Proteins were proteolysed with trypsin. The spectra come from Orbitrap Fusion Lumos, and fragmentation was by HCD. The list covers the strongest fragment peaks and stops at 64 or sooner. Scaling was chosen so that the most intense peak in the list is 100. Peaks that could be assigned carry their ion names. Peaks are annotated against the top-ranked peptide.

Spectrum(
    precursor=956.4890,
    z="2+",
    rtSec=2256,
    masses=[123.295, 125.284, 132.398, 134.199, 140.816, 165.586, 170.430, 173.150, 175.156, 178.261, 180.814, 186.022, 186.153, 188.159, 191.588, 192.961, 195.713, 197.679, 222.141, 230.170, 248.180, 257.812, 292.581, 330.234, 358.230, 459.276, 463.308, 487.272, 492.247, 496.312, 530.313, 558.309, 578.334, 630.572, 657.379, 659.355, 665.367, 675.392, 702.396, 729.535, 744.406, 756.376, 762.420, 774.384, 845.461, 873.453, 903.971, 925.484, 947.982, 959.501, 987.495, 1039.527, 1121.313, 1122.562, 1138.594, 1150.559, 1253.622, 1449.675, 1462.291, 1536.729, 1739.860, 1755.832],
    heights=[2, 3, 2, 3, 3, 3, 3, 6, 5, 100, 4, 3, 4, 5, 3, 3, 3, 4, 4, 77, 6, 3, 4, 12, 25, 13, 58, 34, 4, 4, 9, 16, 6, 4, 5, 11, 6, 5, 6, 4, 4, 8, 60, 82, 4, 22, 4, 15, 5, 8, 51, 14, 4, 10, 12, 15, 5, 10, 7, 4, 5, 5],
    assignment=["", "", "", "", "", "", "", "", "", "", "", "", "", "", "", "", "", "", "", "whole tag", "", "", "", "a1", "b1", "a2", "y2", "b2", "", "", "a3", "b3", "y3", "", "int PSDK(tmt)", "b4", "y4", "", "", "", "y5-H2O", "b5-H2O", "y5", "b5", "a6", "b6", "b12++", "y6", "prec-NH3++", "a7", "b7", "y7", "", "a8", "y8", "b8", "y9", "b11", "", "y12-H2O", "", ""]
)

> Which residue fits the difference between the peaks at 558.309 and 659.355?
The gap amounts to 101.046; the matching residue is threonine (T) at residue mass 101.048.

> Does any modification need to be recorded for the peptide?
Yes. To be listed: a TMT 6/10/11-plex tag on the N-terminus and a TMT 6/10/11-plex tag on K12.

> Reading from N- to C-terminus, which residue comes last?
Residue: serine (S).

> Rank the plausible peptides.
(tmt)-QEATDVNYPSDK(tmt)S
How sure: 99%
Other contenders: none

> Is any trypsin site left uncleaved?
1; cleavage was missed after K12.